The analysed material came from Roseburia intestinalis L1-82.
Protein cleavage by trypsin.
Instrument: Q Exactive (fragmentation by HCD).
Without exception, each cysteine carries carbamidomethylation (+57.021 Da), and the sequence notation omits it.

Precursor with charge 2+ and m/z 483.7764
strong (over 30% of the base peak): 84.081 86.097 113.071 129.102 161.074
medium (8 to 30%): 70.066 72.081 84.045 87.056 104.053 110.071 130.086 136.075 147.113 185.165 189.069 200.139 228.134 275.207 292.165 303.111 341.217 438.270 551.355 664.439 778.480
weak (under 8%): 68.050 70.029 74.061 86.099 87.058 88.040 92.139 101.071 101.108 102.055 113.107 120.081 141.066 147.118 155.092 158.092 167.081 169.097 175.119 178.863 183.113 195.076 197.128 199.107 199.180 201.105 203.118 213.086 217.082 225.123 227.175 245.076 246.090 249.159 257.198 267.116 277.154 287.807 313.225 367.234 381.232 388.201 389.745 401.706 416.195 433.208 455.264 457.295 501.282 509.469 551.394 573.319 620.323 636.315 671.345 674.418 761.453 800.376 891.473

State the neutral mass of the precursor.
It comes to 965.538 Da, via (m/z − 1.00728) × 2.

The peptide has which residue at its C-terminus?
Lysine (K)

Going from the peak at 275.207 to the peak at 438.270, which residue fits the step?
A residue mass of 163.063, that of tyrosine (Y), matches the observed gap of 163.063.

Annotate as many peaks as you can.
imm(L/I) = 86.097, y1-H2O+ = 129.102, a2+ = 161.074, imm(K-NH3) = 84.081, imm(N) = 87.056, b2+ = 189.069, y1+ = 147.113, y6+ = 778.480, y3+ = 438.270, internal YK = 292.165, b3+ = 303.111, internal NL-CO = 200.139, y2+ = 275.207, y4+ = 551.355, y1-NH3+ = 130.086, imm(Y) = 136.075, internal NL = 228.134, imm(M) = 104.053, y5+ = 664.439, internal NLI = 341.217, b4+ = 416.195, y6-NH3+ = 761.453, a4+ = 388.201, internal MN = 246.090, y7++ = 455.264, y6++ = 389.745, internal LI-CO = 199.180, internal LI = 227.175, internal IY = 277.154, imm(K) = 101.108, y6-NH3++ = 381.232, internal IY-CO = 249.159, y2-H2O+ = 257.198

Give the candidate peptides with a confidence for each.
GMNLIYKK, very high

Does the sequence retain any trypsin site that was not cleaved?
1 missed, following K7.

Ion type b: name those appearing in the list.
b2, b3 and b4.

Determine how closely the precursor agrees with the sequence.
Taking 483.7757 as the calculated m/z, the error equals +1.5 ppm.